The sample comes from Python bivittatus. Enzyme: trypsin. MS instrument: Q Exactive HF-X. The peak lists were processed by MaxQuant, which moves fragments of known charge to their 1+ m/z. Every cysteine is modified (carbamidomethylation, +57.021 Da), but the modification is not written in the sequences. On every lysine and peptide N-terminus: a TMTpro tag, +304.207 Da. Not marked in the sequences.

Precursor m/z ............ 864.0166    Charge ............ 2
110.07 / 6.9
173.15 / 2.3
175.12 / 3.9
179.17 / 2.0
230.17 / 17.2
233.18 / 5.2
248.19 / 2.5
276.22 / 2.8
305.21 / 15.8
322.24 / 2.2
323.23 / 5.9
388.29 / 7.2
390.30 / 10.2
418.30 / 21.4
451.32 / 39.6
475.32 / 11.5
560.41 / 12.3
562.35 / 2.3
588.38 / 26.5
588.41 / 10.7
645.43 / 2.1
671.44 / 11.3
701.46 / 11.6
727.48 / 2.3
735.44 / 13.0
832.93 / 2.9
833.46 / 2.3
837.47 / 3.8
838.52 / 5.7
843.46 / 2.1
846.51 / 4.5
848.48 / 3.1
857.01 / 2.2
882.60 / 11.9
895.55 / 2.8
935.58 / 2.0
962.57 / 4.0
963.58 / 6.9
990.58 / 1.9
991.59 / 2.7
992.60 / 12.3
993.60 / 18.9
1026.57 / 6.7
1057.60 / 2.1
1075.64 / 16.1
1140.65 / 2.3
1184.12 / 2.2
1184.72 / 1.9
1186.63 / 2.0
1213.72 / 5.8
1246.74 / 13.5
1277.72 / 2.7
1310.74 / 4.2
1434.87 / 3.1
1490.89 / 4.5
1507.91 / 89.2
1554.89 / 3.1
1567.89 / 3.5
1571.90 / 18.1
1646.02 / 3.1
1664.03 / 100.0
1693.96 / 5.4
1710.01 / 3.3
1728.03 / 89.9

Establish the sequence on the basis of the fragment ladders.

The uncharged mass of the precursor at m/z 864.0166 (2+) is 1726.019 Da.

Stepping through the y ions from the C-terminus, beginning from water plus a proton (19.018):
y1 451.32: +432.30 = K(+304.21)
y2 588.38: +137.06 = H
y3 701.46: +113.08 = L/I
y4 838.52: +137.06 = H
y5 895.55: +57.03 = G
y6 992.60: +97.05 = P
What remains between the final y ion and the whole peptide (MH+)? 734.43 = an unassigned stretch

The b series goes from the N-terminus, and its starting value is a proton (1.007):
b1 418.30: +417.29 = L/I with the terminal +304.21
b2 475.32: +57.02 = G
b3 588.41: +113.09 = L/I
b4 735.44: +147.03 = M(+15.99)
b 1026.57: +291.13 = maybe Q + Y; order not shown
Going from the last b ion to the whole peptide (MH+ minus water): 682.45 = an unassigned stretch

The matching sequence is IGIM(+15.99)PGHIHK, which has a calculated mass of 1726.021 Da. The masses do not tell L from I, so that choice is not read from the ladders.

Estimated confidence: 99%
Fragment matches:
110.07 → imm H
305.21 → cleaved tag
390.30 → a1
418.30 → b1
451.32 → y1
475.32 → b2
560.41 → a3
588.38 → y2
588.41 → b3
671.44 → b4-CH4SO
701.46 → y3
735.44 → b4
838.52 → y4
895.55 → y5
962.57 → b7-CH4SO
992.60 → y6
1026.57 → b7
1075.64 → y7-CH4SO